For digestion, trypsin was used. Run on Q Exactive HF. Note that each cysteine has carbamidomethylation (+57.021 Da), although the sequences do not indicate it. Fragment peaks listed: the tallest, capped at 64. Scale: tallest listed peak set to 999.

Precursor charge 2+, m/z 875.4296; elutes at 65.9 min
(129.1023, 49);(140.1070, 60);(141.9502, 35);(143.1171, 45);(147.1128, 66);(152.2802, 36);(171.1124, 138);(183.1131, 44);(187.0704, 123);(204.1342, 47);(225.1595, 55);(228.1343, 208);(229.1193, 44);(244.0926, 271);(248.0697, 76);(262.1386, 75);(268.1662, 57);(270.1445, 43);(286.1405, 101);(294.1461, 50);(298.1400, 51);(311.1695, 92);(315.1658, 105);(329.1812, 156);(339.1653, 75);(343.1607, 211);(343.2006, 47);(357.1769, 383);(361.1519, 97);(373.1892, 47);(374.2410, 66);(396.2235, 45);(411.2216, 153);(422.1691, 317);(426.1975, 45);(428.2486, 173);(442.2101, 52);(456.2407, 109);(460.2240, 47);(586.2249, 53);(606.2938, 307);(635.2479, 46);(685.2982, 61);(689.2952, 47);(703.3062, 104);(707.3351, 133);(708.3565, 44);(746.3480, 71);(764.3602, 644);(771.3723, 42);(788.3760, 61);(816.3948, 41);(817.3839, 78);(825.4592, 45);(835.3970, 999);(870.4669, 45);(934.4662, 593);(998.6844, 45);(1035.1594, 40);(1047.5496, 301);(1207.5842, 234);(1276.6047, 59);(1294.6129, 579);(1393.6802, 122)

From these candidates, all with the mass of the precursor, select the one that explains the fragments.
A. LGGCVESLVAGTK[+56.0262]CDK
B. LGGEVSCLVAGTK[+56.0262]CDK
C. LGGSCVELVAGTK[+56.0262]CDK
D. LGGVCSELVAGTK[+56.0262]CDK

Candidate B. Looking at matched b and y ions, we get 13 for A, 18 for B, 14 for C and 13 for D.

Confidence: probable
Identified fragments: [(835.3970, "y7"), (764.3602, "y6"), (934.4662, "y8"), (1294.6129, "y11"), (357.1769, "b4"), (422.1691, "y3"), (606.2938, "y4"), (1047.5496, "y9"), (244.0926, "int GGE"), (1207.5842, "y10"), (343.1607, "int GGEV"), (228.1343, "b3"), (428.2486, "a5"), (329.1812, "a4"), (171.1124, "b2"), (707.3351, "y5"), (187.0704, "int GE"), (1393.6802, "y12"), (456.2407, "b5"), (703.3062, "b7"), (286.1405, "int GEV"), (361.1519, "int SCL"), (817.3839, "y7-H2O"), (248.0697, "int SC"), (339.1653, "b4-H2O"), (262.1386, "y2"), (746.3480, "y6-H2O"), (147.1128, "y1"), (685.2982, "b7-H2O"), (1276.6047, "y11-H2O"), (129.1023, "y1-H2O"), (373.1892, "int CLV"), (460.2240, "int VSCL"), (143.1171, "a2"), (229.1193, "int EV"), (816.3948, "b8")]